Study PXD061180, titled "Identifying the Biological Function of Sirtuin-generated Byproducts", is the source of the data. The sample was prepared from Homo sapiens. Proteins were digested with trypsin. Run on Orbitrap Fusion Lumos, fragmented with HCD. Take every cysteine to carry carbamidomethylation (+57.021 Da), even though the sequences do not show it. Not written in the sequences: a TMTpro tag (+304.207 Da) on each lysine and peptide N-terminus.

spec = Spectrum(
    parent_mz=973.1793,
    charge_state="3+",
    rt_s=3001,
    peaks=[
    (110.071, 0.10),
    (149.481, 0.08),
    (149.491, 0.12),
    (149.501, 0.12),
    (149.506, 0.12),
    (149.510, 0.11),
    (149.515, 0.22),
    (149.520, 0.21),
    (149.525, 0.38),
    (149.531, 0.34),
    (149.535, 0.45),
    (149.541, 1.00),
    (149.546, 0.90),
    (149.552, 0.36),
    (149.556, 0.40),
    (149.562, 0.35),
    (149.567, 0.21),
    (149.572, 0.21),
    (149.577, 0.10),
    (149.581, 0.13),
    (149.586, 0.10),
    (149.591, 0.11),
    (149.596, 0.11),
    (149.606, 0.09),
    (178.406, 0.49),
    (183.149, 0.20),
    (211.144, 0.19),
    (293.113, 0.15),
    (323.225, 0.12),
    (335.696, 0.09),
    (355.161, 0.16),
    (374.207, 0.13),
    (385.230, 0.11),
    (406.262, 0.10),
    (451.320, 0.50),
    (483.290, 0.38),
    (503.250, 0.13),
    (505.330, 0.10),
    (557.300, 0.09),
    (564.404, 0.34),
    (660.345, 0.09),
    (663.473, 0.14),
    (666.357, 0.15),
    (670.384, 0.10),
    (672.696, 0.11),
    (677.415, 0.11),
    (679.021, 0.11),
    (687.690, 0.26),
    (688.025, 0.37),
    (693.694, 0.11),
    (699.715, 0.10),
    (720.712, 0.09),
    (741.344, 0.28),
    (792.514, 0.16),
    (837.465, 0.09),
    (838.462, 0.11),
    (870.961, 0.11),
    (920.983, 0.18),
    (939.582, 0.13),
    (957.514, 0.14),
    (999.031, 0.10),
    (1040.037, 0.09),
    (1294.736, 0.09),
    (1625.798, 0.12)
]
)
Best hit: TVSSGTQTTVQDDPEQFEVIK
How sure: strong
Chemical formula: C114[13C]14H207N27[15N]4O45; Theoretical neutral mass: 2916.5213 Da; Precursor error: -1.8 ppm; Bond coverage: 8 of 20; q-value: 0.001; Neutral mass: 2916.516 Da; Order not fixed by the main ion series: S3-T6, Q7-Q16
Assigned peaks:
* 451.320 = y1
* 564.404 = y2
* 663.473 = y3
* 792.514 = y4
* 939.582 = y5
* 406.262 = b1
* 505.330 = b2
* 837.465 = b6